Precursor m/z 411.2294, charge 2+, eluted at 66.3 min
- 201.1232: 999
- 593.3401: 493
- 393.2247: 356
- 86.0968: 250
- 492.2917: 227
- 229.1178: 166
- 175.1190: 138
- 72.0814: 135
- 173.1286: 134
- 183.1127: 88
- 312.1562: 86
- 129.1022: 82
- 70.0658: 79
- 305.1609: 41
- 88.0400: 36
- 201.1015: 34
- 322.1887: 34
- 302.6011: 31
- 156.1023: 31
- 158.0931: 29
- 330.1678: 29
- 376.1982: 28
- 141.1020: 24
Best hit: DLTVAFR, 99%
PTMs: none
Precursor error: -0.1 ppm
Intensity explained: 86%
Cleavages seen: 5 of 6
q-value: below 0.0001
What each peak is: 72.0814 is V immonium; 86.0968 is L/I immonium; 88.0400 is a1; 158.0931 is y1-NH3; 175.1190 is y1; 201.1232 is a2; 229.1178 is b2; 305.1609 is y2-NH3; 312.1562 is b3-H2O; 322.1887 is y2; 330.1678 is b3; 376.1982 is y3-NH3; 393.2247 is y3; 492.2917 is y4; 593.3401 is y5

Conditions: Source organism: Microbacterium sp. Recorded for this sample: strain: Viu2A. Proteins were subjected to digestion with trypsin. What were the spectra measured on? Q Exactive HF.